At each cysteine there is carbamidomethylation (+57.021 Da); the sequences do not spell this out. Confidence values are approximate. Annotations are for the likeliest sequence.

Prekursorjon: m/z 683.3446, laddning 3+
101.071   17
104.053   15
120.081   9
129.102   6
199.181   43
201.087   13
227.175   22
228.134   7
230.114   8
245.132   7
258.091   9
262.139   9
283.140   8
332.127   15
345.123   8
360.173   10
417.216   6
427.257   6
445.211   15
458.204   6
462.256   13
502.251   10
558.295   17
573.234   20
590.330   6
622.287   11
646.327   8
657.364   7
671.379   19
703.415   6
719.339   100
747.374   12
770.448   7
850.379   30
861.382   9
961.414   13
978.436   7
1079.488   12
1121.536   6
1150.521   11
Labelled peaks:
y2 262.14
y4 462.26
y5 622.29
y6 719.34
y6(2+) 360.17
y7 850.38
y8 978.44
y9 1079.49
y10 1150.52
b2 227.18
b4 427.26
b5 558.30
b6 671.38
b7 770.45
y1-H2O 129.10
y8-NH3 961.41
a2 199.18
int(AE) 201.09
int(VQ) 228.13
int(TQ) 230.11
int(ML) 245.13
int(PC) 258.09
int(AEM) 332.13
int(PCS) 345.12
int(LAEM) 445.21
int(TQMP) 458.20
int(PCSLD) 573.23
immonium Q 101.07
immonium M 104.05
Best candidate: LLAEMLVQATQMPCSLDK
Probability: 99%
Monoisotopic mass: 2047.0152 Da
Precursor error: -1.6 ppm
Cleavages seen: 13 of 17
Protein match: DNA-directed RNA polymerase, mitochondrial (POLRMT, O00411)
Observed mass: 2047.012 Da

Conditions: Origin (species): Homo sapiens. Sample conditions: strain: HEK293; material: cells; extract: total proteome; method: SILAC labelling; fraction: 10. Proteins were subjected to digestion with trypsin. The method of fragmentation was HCD.